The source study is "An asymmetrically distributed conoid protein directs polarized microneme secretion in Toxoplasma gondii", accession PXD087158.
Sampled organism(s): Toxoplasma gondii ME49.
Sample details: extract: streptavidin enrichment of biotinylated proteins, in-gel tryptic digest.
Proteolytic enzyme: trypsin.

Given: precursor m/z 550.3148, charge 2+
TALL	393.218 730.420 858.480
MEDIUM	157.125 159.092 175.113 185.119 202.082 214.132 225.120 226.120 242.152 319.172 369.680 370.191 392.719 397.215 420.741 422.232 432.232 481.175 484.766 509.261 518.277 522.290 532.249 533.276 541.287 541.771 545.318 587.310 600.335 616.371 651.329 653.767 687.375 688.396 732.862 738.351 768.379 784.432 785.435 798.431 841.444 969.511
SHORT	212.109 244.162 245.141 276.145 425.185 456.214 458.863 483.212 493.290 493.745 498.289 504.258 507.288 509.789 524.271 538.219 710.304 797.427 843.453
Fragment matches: 242.152 is b2, 319.172 is y3, 420.741 is y8-H2O++, 484.766 is y9-H2O++, 616.371 is y6, 730.420 is y7, 841.444 is y8-NH3, 858.480 is y8, 969.511 is y9-NH3
Best candidate: LQQNALLSGR (fairly high)
Modifications: none; Calculated mass: 1098.6146 Da; Bonds covered: 4 of 9; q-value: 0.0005; From protein: Uncharacterized protein (TGME49_230940, S8F2W9)